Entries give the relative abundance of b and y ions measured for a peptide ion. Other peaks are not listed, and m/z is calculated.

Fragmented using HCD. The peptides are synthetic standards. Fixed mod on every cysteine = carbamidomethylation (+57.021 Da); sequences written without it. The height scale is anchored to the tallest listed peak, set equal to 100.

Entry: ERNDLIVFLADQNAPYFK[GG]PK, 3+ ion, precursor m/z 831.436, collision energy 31
147.113 5 y1
244.166 28 y2
371.198 5 b6(2+)
420.732 12 b7(2+)
447.248 22 y6(2+)
482.766 6 y7(2+)
486.303 18 y3
494.267 20 b8(2+)
515.221 8 b4
550.809 9 b9(2+)
586.327 3 b10(2+)
628.305 14 b5
633.372 12 y4
707.870 3 b12(2+)
741.389 47 b6
764.891 6 b13(2+)
796.435 9 y5
800.410 14 b14(2+)
840.457 71 b7
893.488 100 y6
964.525 26 y7
987.526 59 b8
989.543 6 y16(2+)
1078.568 25 y8
1100.610 22 b9
1171.647 17 b10
1206.627 6 y9
1286.674 14 b11
1321.654 11 y10
1392.691 7 y11
1414.733 3 b12
1599.812 5 b14

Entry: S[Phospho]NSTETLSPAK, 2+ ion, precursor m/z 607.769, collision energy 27
147.113 53 y1
218.150 10 y2
282.049 21 b2
315.203 100 y3
369.081 17 b3
402.235 71 y4
616.366 68 y6
745.409 59 y7
846.457 62 y8
933.489 35 y9

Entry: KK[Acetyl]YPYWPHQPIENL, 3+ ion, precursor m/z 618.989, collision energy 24
132.102 16 y1
246.145 21 y2
299.208 11 b2
361.697 3 b5(2+)
375.187 4 y3
454.737 13 b6(2+)
462.271 13 b3
571.793 3 b8(2+)
635.822 26 b9(2+)
684.348 9 b10(2+)
722.387 14 b5
740.890 83 b11(2+)
805.412 100 b12(2+)
862.433 93 b13(2+)
863.933 8 y13(2+)
908.466 13 b6
947.495 5 y8
1142.578 2 b8
1270.637 8 b9

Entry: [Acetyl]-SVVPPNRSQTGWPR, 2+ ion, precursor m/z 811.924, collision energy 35
175.119 33 y1
229.118 65 b2
272.172 39 y2
328.187 32 b3
425.239 1 b4
458.251 6 y3
494.260 5 y8(2+)
515.273 12 y4
551.281 2 y9(2+)
599.807 6 y10(2+)
616.320 8 y5
648.334 100 y11(2+)
697.868 13 y12(2+)
744.379 6 y6
747.402 5 y13(2+)
792.436 5 b7
831.411 22 y7
987.512 3 y8
1101.555 2 y9
1108.575 3 b10
1165.596 20 b11
1198.608 5 y10
1295.660 17 y11
1351.675 17 b12
1448.728 4 b13

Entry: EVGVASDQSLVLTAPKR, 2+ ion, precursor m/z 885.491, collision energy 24
175.119 17 y1
229.118 8 b2
286.140 35 b3
385.208 29 b4
400.267 82 y3
456.245 20 b5
471.304 56 y4
543.277 8 b6
556.843 6 y10(2+)
572.352 60 y5
657.872 13 y12(2+)
685.436 78 y6
693.391 43 y13(2+)
742.925 19 y14(2+)
771.436 100 y15(2+)
784.504 45 y7
786.363 11 b8
820.970 13 y16(2+)
873.395 7 b9
897.588 27 y8
984.620 43 y9
1085.547 23 b11
1112.679 51 y10
1198.631 8 b12
1227.706 33 y11
1299.679 7 b13
1314.738 85 y12
1370.716 7 b14
1385.775 99 y13
1484.843 4 y14
1541.865 12 y15

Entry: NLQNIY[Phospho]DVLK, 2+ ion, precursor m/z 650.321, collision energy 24
147.113 13 y1
228.134 34 b2
260.197 8 y2
356.193 30 b3
359.265 5 y3
415.707 5 y6(2+)
470.236 12 b4
474.292 6 y4
536.757 55 y8(2+)
583.320 14 b5
593.299 22 y9(2+)
717.322 57 y5
830.406 29 y6
944.449 100 y7
1040.445 4 b8
1072.507 21 y8

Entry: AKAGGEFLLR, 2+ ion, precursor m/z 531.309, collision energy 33
175.119 7 y1
200.139 17 b2
271.176 6 b3
288.203 1 y2
401.287 1 y3
495.790 17 y9(2+)
548.355 6 y4
677.398 2 y5
734.420 6 y6
774.414 2 b8
791.441 38 y7
862.478 100 y8
990.573 1 y9